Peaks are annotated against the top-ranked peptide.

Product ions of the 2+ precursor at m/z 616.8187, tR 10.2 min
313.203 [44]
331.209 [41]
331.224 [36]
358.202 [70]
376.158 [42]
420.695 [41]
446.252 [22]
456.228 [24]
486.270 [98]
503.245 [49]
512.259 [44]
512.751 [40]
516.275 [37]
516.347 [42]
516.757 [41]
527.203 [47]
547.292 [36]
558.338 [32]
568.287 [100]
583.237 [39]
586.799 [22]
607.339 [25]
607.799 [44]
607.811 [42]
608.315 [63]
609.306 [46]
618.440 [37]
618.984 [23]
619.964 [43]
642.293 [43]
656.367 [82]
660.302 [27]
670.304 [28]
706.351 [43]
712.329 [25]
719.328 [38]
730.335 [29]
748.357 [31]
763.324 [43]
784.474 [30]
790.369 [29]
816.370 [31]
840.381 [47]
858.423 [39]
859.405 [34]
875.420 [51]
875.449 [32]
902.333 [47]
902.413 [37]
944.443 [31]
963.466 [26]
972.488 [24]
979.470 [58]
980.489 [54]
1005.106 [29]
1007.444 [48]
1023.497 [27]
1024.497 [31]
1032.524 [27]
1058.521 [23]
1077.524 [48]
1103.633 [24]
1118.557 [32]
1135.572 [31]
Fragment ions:
| m/z | ion |
|---|---|
| 331.22 | y2 |
| 446.25 | y3 |
| 547.29 | y4 |
| 875.42 | y7 |
| 1135.57 | y9 |
| 568.29 | y9^2 |
| 486.27 | b4 |
| 902.41 | b8 |
| 1058.52 | b9 |
| 730.34 | y6-NH3 |
| 858.42 | y7-NH3 |
| 503.25 | y8-NH3^2 |
| 1118.56 | y9-NH3 |
| 607.81 | precursor-H2O^2 |
| 608.32 | precursor-NH3^2 |
Peptide candidates: {"PLFQAETDRR": "99%"}
Modifications: none | Calculated mass: 1231.6309 Da | Bond coverage: 7 of 9 | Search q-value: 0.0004 | Termini: one end was not made by the enzyme | Residues whose order the peaks leave open: L2-F3, A5-E6

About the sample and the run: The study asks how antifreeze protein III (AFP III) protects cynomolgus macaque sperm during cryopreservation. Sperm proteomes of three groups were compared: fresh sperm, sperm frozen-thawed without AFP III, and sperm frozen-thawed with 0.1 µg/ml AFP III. Conditions of this sample: organism: Macaca fascicularis; material: sperm. enzyme=trypsin. MS used: timsTOF Pro.